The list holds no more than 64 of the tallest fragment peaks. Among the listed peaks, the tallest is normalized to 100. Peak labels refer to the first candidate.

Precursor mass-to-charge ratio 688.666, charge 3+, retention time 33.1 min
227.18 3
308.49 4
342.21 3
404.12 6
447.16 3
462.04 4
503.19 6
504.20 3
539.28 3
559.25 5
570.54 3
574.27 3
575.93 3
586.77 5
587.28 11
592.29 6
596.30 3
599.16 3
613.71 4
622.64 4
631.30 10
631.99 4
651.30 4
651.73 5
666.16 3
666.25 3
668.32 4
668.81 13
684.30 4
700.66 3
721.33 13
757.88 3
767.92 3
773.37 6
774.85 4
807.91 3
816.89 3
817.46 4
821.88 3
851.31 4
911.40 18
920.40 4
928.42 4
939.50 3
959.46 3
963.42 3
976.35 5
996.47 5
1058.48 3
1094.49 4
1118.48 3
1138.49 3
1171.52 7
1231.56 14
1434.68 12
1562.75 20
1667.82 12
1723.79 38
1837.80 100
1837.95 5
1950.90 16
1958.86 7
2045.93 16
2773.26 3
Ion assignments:
mz,ion
227.18,b2
342.21,b3
404.12,int(DC[Carbamidomethyl]Q)
503.19,int(DC[Carbamidomethyl]QV)
586.77,y10²⁺
592.29,y5
668.32,y11²⁺
721.33,y6
773.37,y13-NH3²⁺
1434.68,y12
1562.75,y13
1837.80,y15
1950.90,y16
Suggested sequence: LLDC[Carbamidomethyl]QVYNSHLESLGC[Carbamidomethyl]R
Conf.: 99%
Other candidates: none
Monoisotopic mass: 2062.9564 Da; Cleavages seen: 9 of 16; Protein match: Leucyl/phenylalanyl-tRNA--protein transferase (aat, A5FJI6); Neutral mass: 2062.976 Da

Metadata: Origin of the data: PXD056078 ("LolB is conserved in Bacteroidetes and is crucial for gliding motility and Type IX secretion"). Sampled organism(s): Flavobacterium johnsoniae. Membranes pelleted by ultracentrifugation, inner membrane solubilized with N-lauroylsarcosine; FASP trypsin digestion; nanoElute2 60 min gradient, C18 25 cm column; timsTOF Pro PASEF; PEAKS label-free quantification. Enzymatic digestion was performed using trypsin. What were the spectra measured on? timsTOF Pro.